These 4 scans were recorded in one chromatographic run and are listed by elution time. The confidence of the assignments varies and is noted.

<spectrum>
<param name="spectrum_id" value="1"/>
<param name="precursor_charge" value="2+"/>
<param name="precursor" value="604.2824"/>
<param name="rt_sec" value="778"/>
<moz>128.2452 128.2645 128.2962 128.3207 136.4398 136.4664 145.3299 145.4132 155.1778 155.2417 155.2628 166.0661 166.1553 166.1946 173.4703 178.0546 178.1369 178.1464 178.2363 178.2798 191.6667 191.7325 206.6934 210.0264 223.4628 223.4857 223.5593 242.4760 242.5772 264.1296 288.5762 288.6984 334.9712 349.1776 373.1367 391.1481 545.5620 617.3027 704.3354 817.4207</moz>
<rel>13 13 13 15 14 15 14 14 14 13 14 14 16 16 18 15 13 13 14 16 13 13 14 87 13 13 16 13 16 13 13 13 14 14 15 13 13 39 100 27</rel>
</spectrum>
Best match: SSDTLSGGEAQR
Reliability: moderate, 65%
Explained peaks: 373.1367 b4-18, 391.1481 b4, 617.3027 y6, 704.3354 y7, 817.4207 y8

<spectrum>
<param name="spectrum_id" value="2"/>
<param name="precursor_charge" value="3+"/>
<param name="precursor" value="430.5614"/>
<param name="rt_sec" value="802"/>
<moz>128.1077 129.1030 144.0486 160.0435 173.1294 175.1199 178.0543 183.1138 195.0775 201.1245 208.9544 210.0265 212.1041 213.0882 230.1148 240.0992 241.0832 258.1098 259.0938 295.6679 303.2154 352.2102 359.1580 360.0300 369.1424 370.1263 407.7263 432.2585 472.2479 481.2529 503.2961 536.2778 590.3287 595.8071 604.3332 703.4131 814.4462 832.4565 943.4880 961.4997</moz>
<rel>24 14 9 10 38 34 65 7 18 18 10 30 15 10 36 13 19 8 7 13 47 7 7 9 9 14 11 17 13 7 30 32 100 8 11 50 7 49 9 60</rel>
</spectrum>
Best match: VTQEELSAEKR
Reliability: very strong, 99%
PTMs: none
Theoretical neutral mass: 1288.6623 Da
Mass error: +0.1 ppm
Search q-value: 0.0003
Explained peaks: 173.1294 a2, 175.1199 y1, 183.1138 b2-18, 201.1245 b2, 212.1041 internal TQ-18, 230.1148 internal TQ, 240.0992 internal QE-18, 241.0832 internal EE-18, 258.1098 internal QE, 259.0938 internal EE, 295.6679 y5^2, 303.2154 y2, 352.2102 y6^2, 359.1580 internal TQE, 407.7263 y7-18^2, 432.2585 y3, 472.2479 y8-18^2, 481.2529 y8^2, 503.2961 y4, 536.2778 y9-18^2, 590.3287 y5, 595.8071 y10^2, 703.4131 y6, 814.4462 y7-18, 832.4565 y7, 943.4880 y8-18, 961.4997 y8

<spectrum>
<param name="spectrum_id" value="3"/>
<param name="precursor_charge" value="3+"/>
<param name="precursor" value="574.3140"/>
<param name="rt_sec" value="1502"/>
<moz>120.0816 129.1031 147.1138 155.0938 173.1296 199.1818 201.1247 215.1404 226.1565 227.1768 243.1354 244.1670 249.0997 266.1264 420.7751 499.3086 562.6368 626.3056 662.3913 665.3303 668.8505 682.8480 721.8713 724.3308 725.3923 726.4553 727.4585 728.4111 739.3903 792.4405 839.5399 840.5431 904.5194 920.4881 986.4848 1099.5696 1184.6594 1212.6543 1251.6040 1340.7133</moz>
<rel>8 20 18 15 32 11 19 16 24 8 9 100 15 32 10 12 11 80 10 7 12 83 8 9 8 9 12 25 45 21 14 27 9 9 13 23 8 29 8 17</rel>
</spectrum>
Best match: HQLSEELREEILPK
Reliability: very strong, 99%
PTMs: none
Theoretical neutral mass: 1719.9155 Da
Mass error: +2.7 ppm
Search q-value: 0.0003
Explained peaks: 129.1031 y1-18, 147.1138 y1, 173.1296 internal LS-28, 199.1818 internal IL-28, 201.1247 internal LS, 215.1404 internal EL-28, 226.1565 y2-18, 227.1768 internal IL, 243.1354 internal EL, 244.1670 y2, 249.0997 b2-17, 266.1264 b2, 499.3086 y8^2, 626.3056 b10^2, 682.8480 b11^2, 724.3308 b6, 739.3903 b12^2, 792.4405 y13^2, 1251.6040 b10

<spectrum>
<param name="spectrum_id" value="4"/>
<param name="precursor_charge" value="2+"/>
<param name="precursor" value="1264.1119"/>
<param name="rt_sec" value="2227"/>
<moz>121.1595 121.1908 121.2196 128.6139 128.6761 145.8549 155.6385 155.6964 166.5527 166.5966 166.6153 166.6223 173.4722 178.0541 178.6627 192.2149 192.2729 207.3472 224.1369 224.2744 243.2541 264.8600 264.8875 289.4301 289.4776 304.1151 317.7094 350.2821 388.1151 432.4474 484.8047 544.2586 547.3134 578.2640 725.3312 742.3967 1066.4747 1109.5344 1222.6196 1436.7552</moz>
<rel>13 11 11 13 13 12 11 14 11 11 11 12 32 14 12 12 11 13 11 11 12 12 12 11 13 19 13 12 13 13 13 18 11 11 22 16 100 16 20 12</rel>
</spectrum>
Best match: TSDIAGDGTTTATILAEAIFNEGMK
Reliability: strong, 90%
PTMs: none
Theoretical neutral mass: 2526.2159 Da
Mass error: -2.7 ppm
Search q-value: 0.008
Explained peaks: 304.1151 b3, 578.2640 y5, 725.3312 y6, 1109.5344 y10, 1222.6196 y11, 1436.7552 y13

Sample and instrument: Organism of origin: Candidatus Kuenenia stuttgartensis. French press lysis, SEC (Superdex 200, 100 mM ammonium bicarbonate), GAPDH internal standard, DTT/IAA, trypsin digestion, C18 desalting, nano-LC-MS/MS on Orbitrap Fusion, 60 min gradient. Experimental condition: run type: fraction series; strain: CSTR1; material: cell extract; extract: size exclusion fraction F3 (0.5 mL); fraction: F3. The sample was digested using trypsin. The instrument in this experiment was Orbitrap Fusion; ions were fragmented by HCD.